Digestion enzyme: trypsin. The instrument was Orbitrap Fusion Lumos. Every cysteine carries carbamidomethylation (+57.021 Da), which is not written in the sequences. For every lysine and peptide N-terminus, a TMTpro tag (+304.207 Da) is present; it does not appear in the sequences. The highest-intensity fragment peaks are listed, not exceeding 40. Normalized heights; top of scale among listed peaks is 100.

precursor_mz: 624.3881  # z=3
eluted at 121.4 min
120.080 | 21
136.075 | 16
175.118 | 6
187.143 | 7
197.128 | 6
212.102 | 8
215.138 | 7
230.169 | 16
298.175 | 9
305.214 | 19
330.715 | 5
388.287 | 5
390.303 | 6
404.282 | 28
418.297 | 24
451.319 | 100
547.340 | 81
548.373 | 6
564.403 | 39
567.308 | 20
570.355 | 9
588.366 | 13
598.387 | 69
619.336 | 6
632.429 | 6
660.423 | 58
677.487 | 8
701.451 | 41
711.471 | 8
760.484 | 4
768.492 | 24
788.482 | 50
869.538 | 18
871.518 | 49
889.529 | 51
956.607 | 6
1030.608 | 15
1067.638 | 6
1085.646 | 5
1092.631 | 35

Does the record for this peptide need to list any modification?
Modifications to report: none.

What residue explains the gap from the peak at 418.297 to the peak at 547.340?
Taking the difference yields 129.043, in agreement with glutamate (E), residue mass 129.043.

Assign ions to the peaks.
y1 +K at 451.319 | y2 +F at 598.387 | y3 +L at 711.471 | y4 +G at 768.492 | y5 +T at 869.538 | b1 +I at 418.297 | b2 +E at 547.340 | b3 +I at 660.423 | b4 +Q at 788.482 | b5 +T at 889.529 | b5-H2O at 871.518 | b7-H2O at 1085.646 | a1 at 390.303 | a3 at 632.429 | a4 at 760.484 | internal TL-CO at 187.143 | internal TL-H2O at 197.128 | internal TL at 215.138 | immonium F at 120.080 | tag ion at 305.214

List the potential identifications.
IEIQTLTGLFK
Est. probability: 99%